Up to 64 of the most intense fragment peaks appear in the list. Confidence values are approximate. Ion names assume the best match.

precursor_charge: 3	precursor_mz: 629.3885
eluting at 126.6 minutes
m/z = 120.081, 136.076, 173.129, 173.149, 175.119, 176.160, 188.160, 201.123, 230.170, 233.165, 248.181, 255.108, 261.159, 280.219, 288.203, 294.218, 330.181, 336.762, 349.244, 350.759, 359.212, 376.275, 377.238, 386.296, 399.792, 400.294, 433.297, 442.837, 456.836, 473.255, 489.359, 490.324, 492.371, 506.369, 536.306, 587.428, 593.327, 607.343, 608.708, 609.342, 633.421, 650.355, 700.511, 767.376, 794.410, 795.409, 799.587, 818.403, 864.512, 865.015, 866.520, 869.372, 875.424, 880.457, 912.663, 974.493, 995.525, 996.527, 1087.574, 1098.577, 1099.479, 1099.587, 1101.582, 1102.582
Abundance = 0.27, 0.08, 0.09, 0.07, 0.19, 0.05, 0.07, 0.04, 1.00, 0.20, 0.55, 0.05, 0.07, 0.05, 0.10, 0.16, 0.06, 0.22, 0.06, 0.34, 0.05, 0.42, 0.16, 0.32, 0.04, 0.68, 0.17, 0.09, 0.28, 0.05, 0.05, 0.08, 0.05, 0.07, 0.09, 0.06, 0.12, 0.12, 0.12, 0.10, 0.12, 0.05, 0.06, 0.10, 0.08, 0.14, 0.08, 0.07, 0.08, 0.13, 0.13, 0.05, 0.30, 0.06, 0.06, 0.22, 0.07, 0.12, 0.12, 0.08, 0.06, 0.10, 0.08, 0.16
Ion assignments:
m/z 376.275: y1
m/z 433.297: y2
m/z 593.327: y3
m/z 818.403: y6
m/z 875.424: y7
m/z 974.493: y8
m/z 1087.574: y9
m/z 587.428: b1
m/z 294.218: b1^2
m/z 700.511: b2
m/z 350.759: b2^2
m/z 799.587: b3
m/z 400.294: b3^2
m/z 912.663: b4
m/z 456.836: b4^2
m/z 506.369: b5^2
m/z 230.170: intact tag
Best candidate: [+229.1629]-K[+229.1629]LVIVGD[-18.0106]GAC[+57.0215]GK[+229.1629]
Estimated probability: 85%
PTMs: a TMT 6/10/11-plex tag on the N-terminus, a TMT 6/10/11-plex tag on K1, dehydration on D7, carbamidomethylation on C10 and a TMT 6/10/11-plex tag on K12
Molecular formula: C76[13C]12H151N18[15N]3O21S
Theoretical neutral mass: 1885.1428 Da
Mass error: +0.5 ppm
Explained intensity: 45%
Cleavages seen: 9 of 11
Order taken from the database: D7-A9

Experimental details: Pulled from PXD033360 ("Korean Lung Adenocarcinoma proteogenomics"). Sample source (organism): Homo sapiens. Cleaved with trypsin. Spectra were acquired by HCD fragmentation; the instrument was Q Exactive.